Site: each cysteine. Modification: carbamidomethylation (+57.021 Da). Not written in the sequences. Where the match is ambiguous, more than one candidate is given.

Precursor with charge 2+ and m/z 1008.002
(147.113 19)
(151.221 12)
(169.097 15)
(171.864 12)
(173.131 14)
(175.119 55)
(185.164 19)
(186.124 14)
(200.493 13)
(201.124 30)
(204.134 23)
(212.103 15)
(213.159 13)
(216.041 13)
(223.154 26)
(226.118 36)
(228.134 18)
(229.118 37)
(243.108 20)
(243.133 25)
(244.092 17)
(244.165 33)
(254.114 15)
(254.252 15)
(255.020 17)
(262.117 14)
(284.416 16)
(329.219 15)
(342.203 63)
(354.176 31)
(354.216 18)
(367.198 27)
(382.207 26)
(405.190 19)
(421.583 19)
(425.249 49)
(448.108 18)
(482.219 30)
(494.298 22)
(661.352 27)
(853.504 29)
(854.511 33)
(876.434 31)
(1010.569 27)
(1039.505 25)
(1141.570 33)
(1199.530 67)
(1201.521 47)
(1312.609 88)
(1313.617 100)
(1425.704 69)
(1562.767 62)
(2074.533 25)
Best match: APQGVHLICYSQGGLVCR
Match probability: 99%
Molecular formula: C86H139N27O25S2
Monoisotopic mass: 2013.9877 Da
Intensity explained: 41%
Bond coverage: 10 of 17
Source protein: Lysosomal thioesterase PPT2 (PPT2, Q9UMR5)
Position in protein: 101-118
Species: Homo sapiens
Measured neutral mass: 2013.989 Da
Interpreted peaks:
* 169.097 = b2
* 175.119 = y1
* 228.134 = internal GGL
* 243.108 = internal QGG
* 354.176 = b4
* 382.207 = internal PQGV
* 661.352 = y6
* 876.434 = y8
* 1039.505 = y9
* 1199.530 = y10
* 1312.609 = y11
* 1313.617 = y11 iso1
* 1425.704 = y12
* 1562.767 = y13

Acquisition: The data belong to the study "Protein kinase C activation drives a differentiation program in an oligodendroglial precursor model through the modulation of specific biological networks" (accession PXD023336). Sample: Homo sapiens. The proteins underwent trypsin digestion. Tandem mass spectra were obtained on Q Exactive by means of HCD fragmentation.